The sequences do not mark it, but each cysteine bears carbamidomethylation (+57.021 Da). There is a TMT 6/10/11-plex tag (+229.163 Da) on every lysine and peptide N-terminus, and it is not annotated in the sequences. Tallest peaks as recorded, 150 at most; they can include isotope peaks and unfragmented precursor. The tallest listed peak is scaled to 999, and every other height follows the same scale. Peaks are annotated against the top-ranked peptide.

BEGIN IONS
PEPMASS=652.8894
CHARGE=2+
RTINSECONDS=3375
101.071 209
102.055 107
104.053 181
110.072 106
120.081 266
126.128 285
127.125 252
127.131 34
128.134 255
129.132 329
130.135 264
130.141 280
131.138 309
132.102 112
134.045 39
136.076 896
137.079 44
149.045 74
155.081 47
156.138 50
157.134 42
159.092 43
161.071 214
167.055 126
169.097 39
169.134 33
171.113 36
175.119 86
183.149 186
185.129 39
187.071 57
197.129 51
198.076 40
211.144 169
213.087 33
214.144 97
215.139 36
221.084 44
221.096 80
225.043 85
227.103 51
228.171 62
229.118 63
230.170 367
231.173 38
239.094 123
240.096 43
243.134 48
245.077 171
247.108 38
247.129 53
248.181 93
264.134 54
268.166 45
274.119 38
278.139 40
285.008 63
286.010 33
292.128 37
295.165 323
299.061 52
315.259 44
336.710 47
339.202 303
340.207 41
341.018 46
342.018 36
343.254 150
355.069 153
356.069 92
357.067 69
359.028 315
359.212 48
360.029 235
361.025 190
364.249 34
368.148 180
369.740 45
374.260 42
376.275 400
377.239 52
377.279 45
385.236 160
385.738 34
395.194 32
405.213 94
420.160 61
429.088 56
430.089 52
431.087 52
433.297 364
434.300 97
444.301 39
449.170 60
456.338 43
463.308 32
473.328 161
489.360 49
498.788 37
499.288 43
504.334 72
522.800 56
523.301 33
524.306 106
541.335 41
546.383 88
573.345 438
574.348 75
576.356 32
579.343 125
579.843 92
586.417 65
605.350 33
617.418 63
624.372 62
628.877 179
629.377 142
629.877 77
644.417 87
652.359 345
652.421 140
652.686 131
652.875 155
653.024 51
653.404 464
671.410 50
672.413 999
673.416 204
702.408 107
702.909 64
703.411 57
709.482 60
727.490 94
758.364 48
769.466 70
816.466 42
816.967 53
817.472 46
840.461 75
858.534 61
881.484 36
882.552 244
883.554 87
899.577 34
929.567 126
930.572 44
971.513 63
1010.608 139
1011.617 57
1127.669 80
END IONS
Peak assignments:
| m/z | ion |
|---|---|
| 101.071 | imm. Q |
| 102.055 | imm. E |
| 126.128 | reporter ion |
| 127.125 | reporter ion |
| 127.131 | reporter ion |
| 128.134 | reporter ion |
| 129.132 | reporter ion |
| 130.135 | reporter ion |
| 130.141 | reporter ion |
| 131.138 | reporter ion |
| 132.102 | y1 |
| 136.076 | imm. Y |
| 137.079 | imm. Y isotope |
| 230.170 | whole tag |
| 231.173 | whole tag isotope |
| 295.165 | y2 |
| 315.259 | a1 |
| 339.202 | internal PIQ |
| 340.207 | internal PIQ isotope |
| 343.254 | b1 |
| 405.213 | y3-18 |
| 444.301 | b2 |
| 573.345 | b3 |
| 574.348 | b3 isotope |
| 644.417 | a4 |
| 672.413 | b4 |
| 673.416 | b4 isotope |
| 769.466 | b5 |
| 882.552 | b6 |
| 883.554 | b6 isotope |
| 1010.608 | b7 |
| 1011.617 | b7 isotope |
Candidates, best first:
#1 LTEVPIQYL	99%
Modifications: only the fixed ones
Chemical formula: C59[13C]4H102N11[15N]O17
Calculated mass: 1303.7590 Da
Intensity explained: 41%
Bonds covered: 8 of 8
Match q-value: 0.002
Observed mass: 1303.764 Da
Termini: one end was not made by the enzyme
Residues the ladder does not order: none

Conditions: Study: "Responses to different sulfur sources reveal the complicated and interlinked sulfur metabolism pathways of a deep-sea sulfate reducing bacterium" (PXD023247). The sample was prepared from Oceanidesulfovibrio marinus. Recorded for this sample: run type: fraction series; strain: CS1; material: cells. The proteins underwent trypsin digestion. MS2 spectra: HCD, acquired on Q Exactive Plus.